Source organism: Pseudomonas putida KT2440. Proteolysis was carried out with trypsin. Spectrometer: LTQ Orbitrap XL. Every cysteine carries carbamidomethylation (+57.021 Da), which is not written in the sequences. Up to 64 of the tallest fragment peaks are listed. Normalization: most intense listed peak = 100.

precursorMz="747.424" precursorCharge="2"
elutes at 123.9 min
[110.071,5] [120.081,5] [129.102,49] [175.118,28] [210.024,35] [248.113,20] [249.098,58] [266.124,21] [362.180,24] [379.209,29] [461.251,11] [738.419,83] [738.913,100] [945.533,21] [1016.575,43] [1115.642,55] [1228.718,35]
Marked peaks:
* 175.118 = y1 +R
* 945.533 = y8
* 1016.575 = y9 +A
* 1115.642 = y10 +V
* 1228.718 = y11 +I
* 266.124 = b2 +QH
* 379.209 = b3 +I
* 248.113 = b2-H2O
* 249.098 = b2-NH3
* 362.180 = b3-NH3
* 461.251 = b4-NH3
* 738.419 = p-H2O 2+
* 738.913 = p-NH3 2+
* 110.071 = Imm-H
ID: QHIVAALEESLKR
Est. probability: 90%
Measured neutral mass: 1492.833 Da